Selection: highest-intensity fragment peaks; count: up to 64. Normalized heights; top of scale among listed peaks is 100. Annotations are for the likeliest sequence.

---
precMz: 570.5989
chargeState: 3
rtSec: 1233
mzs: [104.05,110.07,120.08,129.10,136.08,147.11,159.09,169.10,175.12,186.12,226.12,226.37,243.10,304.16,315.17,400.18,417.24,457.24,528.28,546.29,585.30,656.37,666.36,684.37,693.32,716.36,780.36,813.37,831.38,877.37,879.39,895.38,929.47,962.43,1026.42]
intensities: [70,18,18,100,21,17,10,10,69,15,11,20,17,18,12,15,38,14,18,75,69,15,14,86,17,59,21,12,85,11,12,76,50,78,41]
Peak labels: y1 +R at 175.12, y2 +E at 304.16, y3 +L at 417.24, y4 +E at 546.29, y5 +M[Oxidation] at 693.32, y6 +S at 780.36, y7 +D at 895.38, y8 +M at 1026.42, b2 +GK at 186.12, b5 +DGV at 457.24, b7 +GA at 585.30, b8 +V at 684.37, y4-H2O at 528.28, y6-CH4SO at 716.36, y7-CH4SO at 831.38, y7-H2O at 877.37, y8-CH4SO at 962.43, b2-NH3 at 169.10, b8-H2O at 666.36, a8 at 656.37, imm. M at 104.05
Best match: GKDGVGAVMDSM[Oxidation]ELER (confidence 99%)
Chemical formula: C68H116N20O27S2; Calculated monoisotopic mass: 1708.7760 Da; Precursor error: -0.7 ppm; Bonds covered: 11 of 15; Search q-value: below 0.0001; Protein match: Elongation factor G, mitochondrial (Gfm1, Q8K0D5); Order not shown by the fragments: G1-K2, D3-V5, G6-A7

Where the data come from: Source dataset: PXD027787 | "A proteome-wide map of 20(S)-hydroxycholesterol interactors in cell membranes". Sample source (organism): Mus musculus. Sample conditions: strain: NIH3T3; material: cell lysate; extract: biotinylated 20(S)-hydroxycholesterol probe pulldown. The digesting enzyme was trypsin. MS2 fragmentation method: HCD.